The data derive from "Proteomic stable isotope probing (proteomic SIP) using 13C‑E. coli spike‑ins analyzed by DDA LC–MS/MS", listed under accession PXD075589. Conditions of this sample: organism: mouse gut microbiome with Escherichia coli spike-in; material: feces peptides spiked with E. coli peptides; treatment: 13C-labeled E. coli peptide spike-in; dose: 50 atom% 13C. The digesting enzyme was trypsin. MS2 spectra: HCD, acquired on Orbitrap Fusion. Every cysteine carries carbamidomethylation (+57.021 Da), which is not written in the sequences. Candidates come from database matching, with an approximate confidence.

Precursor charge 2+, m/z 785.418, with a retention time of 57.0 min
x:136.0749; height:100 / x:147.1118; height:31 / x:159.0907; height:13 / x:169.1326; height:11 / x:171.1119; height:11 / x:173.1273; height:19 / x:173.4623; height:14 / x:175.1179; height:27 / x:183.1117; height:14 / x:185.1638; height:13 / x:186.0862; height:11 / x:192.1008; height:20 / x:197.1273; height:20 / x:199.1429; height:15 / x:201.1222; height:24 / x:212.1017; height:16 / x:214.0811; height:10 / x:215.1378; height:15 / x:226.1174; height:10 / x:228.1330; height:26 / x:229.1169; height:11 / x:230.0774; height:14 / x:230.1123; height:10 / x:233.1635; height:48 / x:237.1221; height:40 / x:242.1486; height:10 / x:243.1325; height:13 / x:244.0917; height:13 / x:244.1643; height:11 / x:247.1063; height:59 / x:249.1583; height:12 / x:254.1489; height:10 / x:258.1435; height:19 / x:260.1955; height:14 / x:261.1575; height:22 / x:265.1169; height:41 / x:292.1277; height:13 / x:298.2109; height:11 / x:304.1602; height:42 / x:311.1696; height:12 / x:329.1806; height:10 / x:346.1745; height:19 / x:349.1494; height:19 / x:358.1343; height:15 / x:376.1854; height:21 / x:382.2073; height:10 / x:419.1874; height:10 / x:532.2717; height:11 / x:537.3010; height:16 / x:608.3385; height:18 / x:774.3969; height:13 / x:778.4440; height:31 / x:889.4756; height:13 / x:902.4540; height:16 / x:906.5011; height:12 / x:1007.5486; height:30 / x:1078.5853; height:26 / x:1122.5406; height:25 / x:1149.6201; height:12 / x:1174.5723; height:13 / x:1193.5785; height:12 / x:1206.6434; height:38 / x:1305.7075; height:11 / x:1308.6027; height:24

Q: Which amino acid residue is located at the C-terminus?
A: Lysine, i.e. K.

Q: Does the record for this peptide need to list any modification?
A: Negative.

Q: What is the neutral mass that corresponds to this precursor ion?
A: The neutral mass is 1568.821 Da, from (m/z − 1.00728) × 2.

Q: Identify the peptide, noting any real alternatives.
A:
- YTVGAATQGLANYLK: almost certain, 99%

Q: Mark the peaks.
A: 136.07 Imm-Y, 247.11 b2-H2O, 265.12 b2, 237.12 a2, 1206.64 y12, 778.44 y7, 147.11 y1, 1007.55 y9, 228.13 internal VGA, 1078.59 y10, 201.12 internal TV, 346.17 b3-H2O, 173.13 internal TV-CO, 258.14 internal TVG, 349.15 internal ANY, 608.34 y5, 537.30 y4, 212.10 internal TQ-H2O, 260.20 y2, 183.11 internal TV-H2O, 889.48 y8-NH3, 906.50 y8, 1149.62 y11, 186.09 internal QG, 1305.71 y13, 171.11 internal GL, 329.18 internal TVGA, 230.11 internal TQ, 242.15 internal GLA

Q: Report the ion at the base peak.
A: m/z: 136.0749 | Ion: Imm-Y | Description: the immonium ion of tyrosine